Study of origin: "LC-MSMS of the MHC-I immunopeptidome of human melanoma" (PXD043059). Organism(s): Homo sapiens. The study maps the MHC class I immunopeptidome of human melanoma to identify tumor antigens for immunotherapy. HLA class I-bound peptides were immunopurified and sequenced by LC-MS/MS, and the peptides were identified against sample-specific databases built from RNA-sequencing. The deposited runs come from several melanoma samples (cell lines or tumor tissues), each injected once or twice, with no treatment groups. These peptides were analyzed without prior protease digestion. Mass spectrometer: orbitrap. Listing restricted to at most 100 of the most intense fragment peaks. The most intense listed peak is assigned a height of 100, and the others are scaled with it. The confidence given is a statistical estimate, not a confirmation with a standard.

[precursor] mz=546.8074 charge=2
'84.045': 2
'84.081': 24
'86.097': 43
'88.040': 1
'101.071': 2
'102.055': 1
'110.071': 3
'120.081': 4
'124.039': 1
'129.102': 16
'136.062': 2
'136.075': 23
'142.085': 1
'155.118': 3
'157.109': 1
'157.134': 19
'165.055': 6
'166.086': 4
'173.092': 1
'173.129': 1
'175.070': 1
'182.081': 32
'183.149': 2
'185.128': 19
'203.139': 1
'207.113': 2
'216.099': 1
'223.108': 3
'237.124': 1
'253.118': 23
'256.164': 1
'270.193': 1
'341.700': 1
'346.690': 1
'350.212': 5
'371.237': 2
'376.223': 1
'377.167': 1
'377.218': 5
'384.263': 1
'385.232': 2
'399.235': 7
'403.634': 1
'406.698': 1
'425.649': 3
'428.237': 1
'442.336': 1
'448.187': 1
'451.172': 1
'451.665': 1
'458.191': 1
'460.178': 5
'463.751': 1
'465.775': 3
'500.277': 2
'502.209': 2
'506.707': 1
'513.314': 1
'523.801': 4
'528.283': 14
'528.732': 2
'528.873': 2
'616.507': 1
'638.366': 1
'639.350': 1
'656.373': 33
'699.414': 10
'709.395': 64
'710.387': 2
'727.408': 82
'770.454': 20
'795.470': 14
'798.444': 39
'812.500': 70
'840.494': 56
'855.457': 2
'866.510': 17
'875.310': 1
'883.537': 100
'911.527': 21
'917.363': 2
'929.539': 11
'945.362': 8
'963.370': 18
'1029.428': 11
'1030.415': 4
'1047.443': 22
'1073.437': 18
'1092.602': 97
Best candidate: RLEEKALAY - firm
Elemental formula: C49H81N13O15; Theoretical neutral mass: 1091.5975 Da; Precursor error: +2.5 ppm; Share of listed intensity explained: 68%; Bonds covered: 7 of 8; Species: Homo sapiens; Neutral mass: 1091.600 Da
Ion assignments: {"84.05": "imm(E-18)", "84.08": "imm(K-17)", "86.10": "imm(L/I)", "102.06": "imm(E)", "136.08": "imm(Y)", "182.08": "y1", "253.12": "y2", "256.16": "internal-ALA", "270.19": "b2", "371.24": "a3", "384.26": "internal-KALA", "399.24": "b3", "528.28": "b4", "638.37": "b5-18", "639.35": "b5-17", "656.37": "b5", "699.41": "a6", "709.40": "b6-18", "710.39": "b6-17", "727.41": "b6", "812.50": "a7", "840.49": "b7", "883.54": "a8", "911.53": "b8", "1092.60": "precursor"}